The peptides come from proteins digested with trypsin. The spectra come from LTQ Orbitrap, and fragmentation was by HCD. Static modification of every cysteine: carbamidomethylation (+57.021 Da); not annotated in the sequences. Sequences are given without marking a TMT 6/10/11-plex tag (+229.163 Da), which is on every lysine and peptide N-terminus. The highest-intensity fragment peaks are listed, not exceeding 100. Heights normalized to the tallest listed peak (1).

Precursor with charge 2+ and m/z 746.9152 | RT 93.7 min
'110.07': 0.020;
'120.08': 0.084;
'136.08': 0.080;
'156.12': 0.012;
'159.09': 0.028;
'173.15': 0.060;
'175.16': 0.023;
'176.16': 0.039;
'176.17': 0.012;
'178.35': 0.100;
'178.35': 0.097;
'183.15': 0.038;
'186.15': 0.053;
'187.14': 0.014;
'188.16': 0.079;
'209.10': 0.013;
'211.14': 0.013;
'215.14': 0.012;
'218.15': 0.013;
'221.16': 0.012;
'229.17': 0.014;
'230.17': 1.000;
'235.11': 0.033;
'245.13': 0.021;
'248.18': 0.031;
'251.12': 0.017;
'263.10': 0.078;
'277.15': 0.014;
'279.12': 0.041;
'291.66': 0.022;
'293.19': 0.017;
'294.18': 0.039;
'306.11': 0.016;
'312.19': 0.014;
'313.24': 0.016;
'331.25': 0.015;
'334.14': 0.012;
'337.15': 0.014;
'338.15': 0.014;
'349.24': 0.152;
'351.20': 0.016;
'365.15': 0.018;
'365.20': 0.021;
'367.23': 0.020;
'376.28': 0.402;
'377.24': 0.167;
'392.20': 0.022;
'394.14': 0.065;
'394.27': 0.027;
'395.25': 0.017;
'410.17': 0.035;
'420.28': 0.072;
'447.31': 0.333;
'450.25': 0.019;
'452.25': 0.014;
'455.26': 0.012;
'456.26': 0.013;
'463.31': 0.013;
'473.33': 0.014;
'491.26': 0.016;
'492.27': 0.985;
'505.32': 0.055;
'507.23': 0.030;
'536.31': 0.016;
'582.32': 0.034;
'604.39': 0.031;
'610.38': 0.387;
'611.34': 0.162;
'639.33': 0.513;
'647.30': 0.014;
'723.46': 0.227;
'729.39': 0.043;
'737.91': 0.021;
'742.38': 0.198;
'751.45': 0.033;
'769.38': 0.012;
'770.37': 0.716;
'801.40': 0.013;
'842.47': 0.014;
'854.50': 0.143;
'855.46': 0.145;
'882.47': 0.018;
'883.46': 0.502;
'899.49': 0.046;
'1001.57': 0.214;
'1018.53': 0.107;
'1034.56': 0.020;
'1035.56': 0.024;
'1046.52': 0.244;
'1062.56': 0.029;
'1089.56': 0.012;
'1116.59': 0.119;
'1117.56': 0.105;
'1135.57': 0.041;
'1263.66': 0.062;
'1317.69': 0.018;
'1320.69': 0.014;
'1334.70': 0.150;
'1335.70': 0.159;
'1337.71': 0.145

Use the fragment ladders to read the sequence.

Precursor m/z 746.9152 at 2+ works out to 1491.816 Da neutral mass.

y series, read from the C-terminus, beginning at water plus a proton (19.018):
y1 376.28: +357.26 = K(+229.16)
y2 447.31: +71.03 = A
y3 610.38: +163.07 = Y
y4 723.46: +113.08 = L/I
y5 854.50: +131.04 = M
y6 1001.57: +147.07 = F
y7 1116.59: +115.02 = D
Mass difference, last y ion to MH+: 376.23 = F with the terminal +229.16

b ladder (N-terminus first), start = proton (1.007):
b1 377.24: +376.23 = F with the terminal +229.16
b2 492.27: +115.03 = D
b3 639.33: +147.06 = F
b4 770.37: +131.04 = M
b5 883.46: +113.09 = L/I
b6 1046.52: +163.06 = Y
b7 1117.56: +71.04 = A
Whole peptide (MH+, less water) minus the last b ion: 357.25 = K(+229.16)

Sequence matched: FDFMLYAK (theoretical mass 1491.820 Da). Note that the steps do not separate L from I.

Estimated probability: 99%
Explained peaks:
* 376.28 = y1
* 447.31 = y2
* 610.38 = y3
* 723.46 = y4
* 854.50 = y5
* 1001.57 = y6
* 1116.59 = y7
* 377.24 = b1
* 492.27 = b2
* 639.33 = b3
* 770.37 = b4
* 883.46 = b5
* 1046.52 = b6
* 1117.56 = b7
* 349.24 = a1
* 611.34 = a3
* 742.38 = a4
* 855.46 = a5
* 1018.53 = a6
* 1089.56 = a7
* 737.91 = prec-18^2
* 235.11 = int. YA
* 245.13 = int. ML
* 251.12 = int. FM-28
* 263.10 = int. DF
* 277.15 = int. LY
* 279.12 = int. FM
* 392.20 = int. FML
* 394.14 = int. DFM
* 507.23 = int. DFML
* 120.08 = imm F
* 136.08 = imm Y
* 230.17 = whole tag